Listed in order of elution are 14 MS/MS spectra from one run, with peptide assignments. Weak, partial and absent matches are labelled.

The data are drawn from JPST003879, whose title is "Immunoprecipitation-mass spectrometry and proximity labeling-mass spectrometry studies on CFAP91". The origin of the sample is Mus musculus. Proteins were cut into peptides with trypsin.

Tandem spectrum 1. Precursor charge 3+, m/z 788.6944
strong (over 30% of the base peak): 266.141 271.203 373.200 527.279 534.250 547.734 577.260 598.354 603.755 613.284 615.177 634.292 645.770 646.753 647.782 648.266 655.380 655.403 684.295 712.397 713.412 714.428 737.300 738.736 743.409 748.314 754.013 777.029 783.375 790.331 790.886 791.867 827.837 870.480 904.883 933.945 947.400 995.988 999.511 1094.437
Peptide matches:
1) NQEAGHEAAGEEAAEASGPPE[+57.0215]KK	0.20
2) NQEAGHEAAGEEAAEASGPPEK[+57.0215]K	0.10
The site of the modification is ambiguous.
Observed mass: 2363.061 Da
Assigned peaks for the first candidate: 655.380 -> y5, 712.397 -> y6, 870.480 -> y8, 999.511 -> y9, 1094.437 -> b11, 547.734 -> b11 2+, 790.886 -> y16-H2O 2+, 748.314 -> b7-H2O, 947.400 -> b10-H2O

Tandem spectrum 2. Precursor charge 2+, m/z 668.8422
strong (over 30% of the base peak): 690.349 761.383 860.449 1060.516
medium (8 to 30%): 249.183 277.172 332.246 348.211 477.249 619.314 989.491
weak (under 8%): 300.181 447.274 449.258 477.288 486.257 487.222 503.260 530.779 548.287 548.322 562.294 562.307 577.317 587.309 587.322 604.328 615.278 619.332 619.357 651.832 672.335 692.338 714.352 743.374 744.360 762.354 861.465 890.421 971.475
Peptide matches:
1) YLAEVAAGDD[+57.0215]KK	0.40
2) YLAEVAAGDDK[+57.0215]K	0.20
3) YLAEVAAGD[+57.0215]DKK	0.10
The site of the modification is ambiguous.
Observed mass: 1335.670 Da
Assigned peaks for the first candidate: 562.294 -> y4, 619.314 -> y5, 690.349 -> y6, 761.383 -> y7, 860.449 -> y8, 989.491 -> y9, 1060.516 -> y10, 587.309 -> y11 2+, 890.421 -> b9, 672.335 -> y6-H2O, 743.374 -> y7-H2O, 744.360 -> y7-NH3, 971.475 -> y9-H2O

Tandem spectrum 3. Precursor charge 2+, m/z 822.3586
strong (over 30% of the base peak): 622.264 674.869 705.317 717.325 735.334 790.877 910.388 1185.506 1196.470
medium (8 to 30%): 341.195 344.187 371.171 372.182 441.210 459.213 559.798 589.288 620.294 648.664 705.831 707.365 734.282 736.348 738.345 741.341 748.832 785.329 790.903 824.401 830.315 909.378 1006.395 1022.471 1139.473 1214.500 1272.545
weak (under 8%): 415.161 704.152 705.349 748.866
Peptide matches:
1) FSHSYLSDSDTE[+57.0215]AK	0.35
2) FSHSYLSDSD[+57.0215]TEAK	0.25
3) FSHSYLSD[+57.0215]SDTEAK	0.10
The site of the modification is ambiguous.
Observed mass: 1642.703 Da
Assigned peaks for the first candidate: 620.294 -> y5, 909.378 -> y8, 1022.471 -> y9, 1185.506 -> y10, 1272.545 -> y11, 705.317 -> y12 2+, 748.832 -> y13 2+, 622.264 -> b5, 735.334 -> b6, 1139.473 -> b10, 717.325 -> b6-H2O

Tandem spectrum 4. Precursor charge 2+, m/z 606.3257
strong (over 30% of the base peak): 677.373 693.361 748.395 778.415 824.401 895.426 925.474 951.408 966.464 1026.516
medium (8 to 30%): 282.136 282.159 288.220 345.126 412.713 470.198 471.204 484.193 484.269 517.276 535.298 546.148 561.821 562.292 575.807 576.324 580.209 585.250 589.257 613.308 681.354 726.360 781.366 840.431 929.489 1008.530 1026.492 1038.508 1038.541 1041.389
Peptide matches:
1) [+57.0215]-KTFTTGMAAVK	0.55
2) K[+57.0215]TFTTGMAAVK	0.35
The site of the modification is ambiguous.
Taxon: Mus musculus
Observed mass: 1210.637 Da
Assigned peaks for the first candidate: 576.324 -> y6, 677.373 -> y7, 778.415 -> y8, 925.474 -> y9, 1026.516 -> y10, 535.298 -> b4, 693.361 -> b6, 824.401 -> b7, 895.426 -> b8, 966.464 -> b9, 1008.530 -> y10-H2O, 517.276 -> b4-H2O

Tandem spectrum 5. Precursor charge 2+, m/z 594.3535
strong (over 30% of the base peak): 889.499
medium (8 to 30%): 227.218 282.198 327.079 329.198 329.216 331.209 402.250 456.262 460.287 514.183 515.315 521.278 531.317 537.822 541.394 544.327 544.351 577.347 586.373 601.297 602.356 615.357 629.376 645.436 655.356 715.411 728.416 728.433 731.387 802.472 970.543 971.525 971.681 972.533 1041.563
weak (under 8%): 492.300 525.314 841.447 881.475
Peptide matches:
1) [+57.0215]-LKSTVAALEAK	0.60
2) LK[+57.0215]STVAALEAK	0.15
The site of the modification is ambiguous.
Observed mass: 1186.692 Da
Assigned peaks for the first candidate: 531.317 -> y5, 602.356 -> y6, 802.472 -> y8, 889.499 -> y9, 329.198 -> b6 2+, 728.433 -> b7, 970.543 -> b9

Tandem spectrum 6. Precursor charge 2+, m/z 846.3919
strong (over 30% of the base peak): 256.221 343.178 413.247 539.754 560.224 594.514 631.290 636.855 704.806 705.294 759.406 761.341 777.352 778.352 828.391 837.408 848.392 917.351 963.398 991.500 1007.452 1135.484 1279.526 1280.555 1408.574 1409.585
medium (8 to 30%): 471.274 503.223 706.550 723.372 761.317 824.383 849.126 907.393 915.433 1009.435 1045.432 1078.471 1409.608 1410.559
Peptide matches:
1) [+57.0215]-ILEGSGATEFHC[+57.0215]SAR	0.90
Taxon: Mus musculus
Observed mass: 1690.769 Da
Assigned peaks: 777.352 -> y6, 1007.452 -> y8, 1078.471 -> y9, 1135.484 -> y10, 1279.526 -> y12, 1408.574 -> y13, 704.806 -> y13 2+, 761.341 -> y14 2+, 413.247 -> b3, 915.433 -> b9, 1409.585 -> y13 isotope

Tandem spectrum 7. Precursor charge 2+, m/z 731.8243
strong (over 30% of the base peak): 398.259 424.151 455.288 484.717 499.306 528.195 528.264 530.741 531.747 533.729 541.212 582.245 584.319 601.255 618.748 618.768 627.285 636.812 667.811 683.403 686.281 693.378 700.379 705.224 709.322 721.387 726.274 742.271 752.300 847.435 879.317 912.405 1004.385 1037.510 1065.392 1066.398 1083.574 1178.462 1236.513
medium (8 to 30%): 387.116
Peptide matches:
1) [+57.0215]-AVGIWHC[+57.0215]GSC[+57.0215]MK	0.30
Observed mass: 1461.634 Da
Assigned peaks: 582.245 -> y5, 742.271 -> y6, 879.317 -> y7, 1065.392 -> y8, 584.319 -> b5, 721.387 -> b6

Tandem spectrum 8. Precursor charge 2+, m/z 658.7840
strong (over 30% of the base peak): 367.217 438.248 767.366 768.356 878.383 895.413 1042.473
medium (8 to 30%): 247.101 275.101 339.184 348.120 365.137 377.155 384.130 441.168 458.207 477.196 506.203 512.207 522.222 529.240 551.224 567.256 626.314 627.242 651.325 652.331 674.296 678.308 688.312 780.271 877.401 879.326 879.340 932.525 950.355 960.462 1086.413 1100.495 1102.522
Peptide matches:
1) [+57.0215]-C[+57.0215]GFQDDVAYGK	0.65
Observed mass: 1315.553 Da
Assigned peaks: 652.331 -> y6, 767.366 -> y7, 895.413 -> y8, 1042.473 -> y9, 780.271 -> b6, 879.326 -> b7, 950.355 -> b8, 877.401 -> y8-H2O, 878.383 -> y8-NH3

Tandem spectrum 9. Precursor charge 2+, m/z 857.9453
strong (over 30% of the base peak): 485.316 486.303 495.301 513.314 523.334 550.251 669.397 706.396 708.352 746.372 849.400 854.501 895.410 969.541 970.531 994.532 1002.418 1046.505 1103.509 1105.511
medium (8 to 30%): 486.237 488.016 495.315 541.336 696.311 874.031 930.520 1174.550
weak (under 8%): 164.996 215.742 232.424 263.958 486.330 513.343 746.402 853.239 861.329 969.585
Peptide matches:
1) VTVAGLAGKD[+57.0215]PVQC[+57.0215]SR	0.25
2) VTVAGLAGK[+57.0215]DPVQC[+57.0215]SR	0.15
The site of the modification is ambiguous.
Observed mass: 1713.876 Da
Assigned peaks for the first candidate: 746.372 -> y6, 1046.505 -> y8, 1103.509 -> y9, 1174.550 -> y10, 708.352 -> y13 2+, 541.336 -> b6, 669.397 -> b8, 969.541 -> b10, 523.334 -> b6-H2O, 513.343 -> a6

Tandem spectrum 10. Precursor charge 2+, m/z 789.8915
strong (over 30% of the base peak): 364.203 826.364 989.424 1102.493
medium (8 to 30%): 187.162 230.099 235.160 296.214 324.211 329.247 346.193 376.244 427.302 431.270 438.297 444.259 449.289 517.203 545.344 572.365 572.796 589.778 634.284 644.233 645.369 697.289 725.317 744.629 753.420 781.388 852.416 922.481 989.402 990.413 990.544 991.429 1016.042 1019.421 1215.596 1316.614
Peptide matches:
1) YVTLIYTNYEN[+0.9840]GK	0.70
2) YVTLIYTN[+0.9840]YENGK	0.20
The site of the modification is ambiguous.
Taxon: Mus musculus
Observed mass: 1577.768 Da
Assigned peaks for the first candidate: 725.317 -> y6, 826.364 -> y7, 989.424 -> y8, 1102.493 -> y9, 1215.596 -> y10, 1316.614 -> y11, 753.420 -> b6, 781.388 -> prec-NH3 2+

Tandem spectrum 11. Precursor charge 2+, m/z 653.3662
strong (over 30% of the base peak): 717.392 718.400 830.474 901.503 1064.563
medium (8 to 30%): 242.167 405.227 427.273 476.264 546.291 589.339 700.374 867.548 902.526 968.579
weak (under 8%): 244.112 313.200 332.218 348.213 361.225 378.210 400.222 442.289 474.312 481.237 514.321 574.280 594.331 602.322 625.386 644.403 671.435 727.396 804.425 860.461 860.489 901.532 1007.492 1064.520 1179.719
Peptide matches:
1) [+57.0215]-ALYALQDIVSR	0.65
Observed mass: 1304.718 Da
Assigned peaks: 361.225 -> y3, 474.312 -> y4, 830.474 -> y7, 901.503 -> y8, 1064.563 -> y9, 589.339 -> b5, 717.392 -> b6, 700.374 -> b6-NH3

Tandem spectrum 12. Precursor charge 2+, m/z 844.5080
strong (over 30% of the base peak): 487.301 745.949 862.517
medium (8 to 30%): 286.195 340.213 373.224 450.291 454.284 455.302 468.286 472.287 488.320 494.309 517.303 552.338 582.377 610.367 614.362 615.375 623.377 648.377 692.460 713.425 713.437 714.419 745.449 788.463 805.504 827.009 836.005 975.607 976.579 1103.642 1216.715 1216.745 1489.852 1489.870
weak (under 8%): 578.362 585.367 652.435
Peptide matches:
1) VVSSVLQLGNIVFK[+57.0215]K	0.65
2) VVSSVLQLGNIVFKK[+57.0215]	0.05
The site of the modification is ambiguous.
Observed mass: 1687.001 Da
Assigned peaks for the first candidate: 578.362 -> y4, 805.504 -> y6, 862.517 -> y7, 975.607 -> y8, 1103.642 -> y9, 552.338 -> y9 2+, 1216.745 -> y10, 1489.870 -> y13, 745.449 -> y13 2+, 472.287 -> b5, 585.367 -> b6, 713.425 -> b7, 788.463 -> y6-NH3, 836.005 -> prec-NH3 2+

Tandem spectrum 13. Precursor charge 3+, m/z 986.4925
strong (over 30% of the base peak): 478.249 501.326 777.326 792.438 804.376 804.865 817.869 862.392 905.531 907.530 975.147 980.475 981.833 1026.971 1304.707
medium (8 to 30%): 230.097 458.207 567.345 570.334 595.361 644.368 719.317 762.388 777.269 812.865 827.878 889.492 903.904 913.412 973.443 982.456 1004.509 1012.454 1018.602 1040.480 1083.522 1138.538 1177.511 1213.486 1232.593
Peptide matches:
1) EVFTPWHN[+0.9840]PSEDNVATNLIYQQVVR	0.45
2) EVFTPWHNPSEDNVATNLIYQQVVR via the M+1 peak	0.05
Deamidation and a 13C precursor both add about 1 Da.
Observed mass: 2956.456 Da
Assigned peaks for the first candidate: 792.438 -> y6, 905.531 -> y7, 1018.602 -> y8, 1304.707 -> y11, 1012.454 -> b8, 913.412 -> b16 2+, 1026.971 -> b18 2+, 1083.522 -> b19 2+, 644.368 -> y11-NH3 2+, 1232.593 -> y21-NH3 2+, 980.475 -> prec-H2O 3+

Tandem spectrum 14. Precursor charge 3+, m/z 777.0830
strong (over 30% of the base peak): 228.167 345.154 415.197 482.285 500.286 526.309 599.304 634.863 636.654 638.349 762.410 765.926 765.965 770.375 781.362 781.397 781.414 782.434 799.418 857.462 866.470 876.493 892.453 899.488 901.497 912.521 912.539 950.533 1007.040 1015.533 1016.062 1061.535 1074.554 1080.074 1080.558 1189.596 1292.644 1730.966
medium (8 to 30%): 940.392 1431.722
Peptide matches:
1) [+57.0215]-LEDLASLVYLNESSVLHTLR	0.30
Observed mass: 2328.227 Da
Assigned peaks: 526.309 -> y4, 912.521 -> y8, 634.863 -> y11 2+, 765.926 -> y13 2+, 1730.966 -> y15, 901.497 -> y16 2+, 1015.533 -> y18 2+, 1080.074 -> y19 2+, 599.304 -> b5, 799.418 -> b7, 1061.535 -> b9, 857.462 -> y15-NH3 2+, 1007.040 -> y18-NH3 2+, 781.414 -> b7-H2O